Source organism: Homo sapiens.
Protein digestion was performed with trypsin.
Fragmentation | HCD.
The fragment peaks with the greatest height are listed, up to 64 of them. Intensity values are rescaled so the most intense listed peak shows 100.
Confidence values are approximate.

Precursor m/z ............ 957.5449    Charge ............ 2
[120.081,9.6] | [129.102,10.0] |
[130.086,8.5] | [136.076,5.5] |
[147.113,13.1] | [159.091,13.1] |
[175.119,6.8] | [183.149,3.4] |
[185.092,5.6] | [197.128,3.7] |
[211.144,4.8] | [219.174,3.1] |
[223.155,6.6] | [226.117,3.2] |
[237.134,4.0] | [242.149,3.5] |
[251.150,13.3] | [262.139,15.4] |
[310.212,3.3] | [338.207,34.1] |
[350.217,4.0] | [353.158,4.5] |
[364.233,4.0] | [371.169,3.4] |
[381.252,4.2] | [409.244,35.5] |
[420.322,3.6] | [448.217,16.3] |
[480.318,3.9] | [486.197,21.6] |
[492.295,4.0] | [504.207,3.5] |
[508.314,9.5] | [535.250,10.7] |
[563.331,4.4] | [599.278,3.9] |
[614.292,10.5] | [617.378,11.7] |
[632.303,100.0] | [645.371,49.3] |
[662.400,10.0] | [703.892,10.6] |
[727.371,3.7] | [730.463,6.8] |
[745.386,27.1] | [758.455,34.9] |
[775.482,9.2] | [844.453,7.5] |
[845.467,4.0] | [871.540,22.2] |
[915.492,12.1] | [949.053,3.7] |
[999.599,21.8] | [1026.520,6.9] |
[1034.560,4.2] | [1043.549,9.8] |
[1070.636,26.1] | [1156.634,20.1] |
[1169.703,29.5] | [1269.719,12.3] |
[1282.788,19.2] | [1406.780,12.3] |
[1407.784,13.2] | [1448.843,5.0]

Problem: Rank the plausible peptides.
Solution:
* (-17.03)-QILAVHLLQAVLPSWDK (99%)

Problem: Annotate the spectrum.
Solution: 147.11 y1, 262.14 y2, 448.22 y3, 535.25 y4, 632.30 y5, 745.39 y6, 844.45 y7, 915.49 y8, 1043.55 y9, 1156.63 y10, 1269.72 y11, 1406.78 y12, 703.89 y12 2+, 338.21 b3, 409.24 b4, 508.31 b5, 645.37 b6, 758.46 b7, 871.54 b8, 999.60 b9, 1070.64 b10, 1169.70 b11, 1282.79 b12, 129.10 y1-H2O, 130.09 y1-NH3, 614.29 y5-H2O, 727.37 y6-H2O, 1026.52 y9-NH3, 197.13 a2, 310.21 a3, 381.25 a4, 480.32 a5, 617.38 a6, 730.46 a7, 183.15 int LP-CO, 185.09 int PS, 211.14 int LP, 223.16 int HL-CO, 237.13 int VH, 242.15 int LQ, 251.15 int HL, 350.22 int VHL, 353.16 int PSW-H2O, 364.23 int HLL, 371.17 int PSW, 486.20 int PSWD, 492.30 int HLLQ, 159.09 W immonium, 1407.78 y12 M+1

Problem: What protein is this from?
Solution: Putative HERC2-like protein 3 (HERC2P3, Q9BVR0), residues 783 to 799 (shared; other genes: 1).

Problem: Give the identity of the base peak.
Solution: The signal at m/z 632.303 is annotated y5: the last 5 residues (PSWDK), charge 1+.

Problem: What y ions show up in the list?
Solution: y1, y2, y3, y4, y5, y6, y7, y8, y9, y10, y11 and y12.

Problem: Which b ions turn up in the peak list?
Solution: b3, b4, b5, b6, b7, b8, b9, b10, b11 and b12.